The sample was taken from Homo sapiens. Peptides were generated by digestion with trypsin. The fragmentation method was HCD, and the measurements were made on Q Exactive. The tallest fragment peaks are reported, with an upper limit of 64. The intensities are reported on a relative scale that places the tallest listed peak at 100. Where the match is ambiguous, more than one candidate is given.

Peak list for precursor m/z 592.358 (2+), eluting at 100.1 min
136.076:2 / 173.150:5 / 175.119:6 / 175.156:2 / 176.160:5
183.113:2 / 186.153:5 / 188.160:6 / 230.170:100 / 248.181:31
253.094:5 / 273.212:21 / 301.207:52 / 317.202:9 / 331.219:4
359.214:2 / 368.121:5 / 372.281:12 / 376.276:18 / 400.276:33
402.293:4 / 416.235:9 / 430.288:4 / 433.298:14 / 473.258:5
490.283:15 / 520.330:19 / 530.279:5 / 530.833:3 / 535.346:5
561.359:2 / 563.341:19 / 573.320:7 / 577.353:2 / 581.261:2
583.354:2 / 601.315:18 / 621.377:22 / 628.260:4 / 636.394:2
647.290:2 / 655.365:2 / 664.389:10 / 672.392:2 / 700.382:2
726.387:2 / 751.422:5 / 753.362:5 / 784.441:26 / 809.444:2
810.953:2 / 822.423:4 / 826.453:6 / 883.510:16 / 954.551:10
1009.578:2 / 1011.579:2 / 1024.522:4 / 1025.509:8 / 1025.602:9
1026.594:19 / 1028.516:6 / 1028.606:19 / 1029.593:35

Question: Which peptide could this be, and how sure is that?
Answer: (+229.16)-AVYTSGK(+229.16), probability 0.99

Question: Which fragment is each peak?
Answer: 230.170: cleaved tag, 301.207: b1, 400.276: b2, 784.441: y5, 621.377: y4, 273.212: a1, 520.330: y3, 563.341: b3, 376.276: y1, 883.510: y6, 433.298: y2, 372.281: a2, 664.389: b4, 751.422: b5, 535.346: a3, 136.076: Imm-Y, 583.354: precursor-H2O(2+), 636.394: a4

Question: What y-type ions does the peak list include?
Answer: y1, y2, y3, y4, y5 and y6.

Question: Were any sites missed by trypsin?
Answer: None were missed.

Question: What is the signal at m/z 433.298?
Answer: That peak, m/z 433.298, is y2: the last 2 residues (GK), charge 1+.

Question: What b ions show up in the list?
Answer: b1, b2, b3, b4 and b5.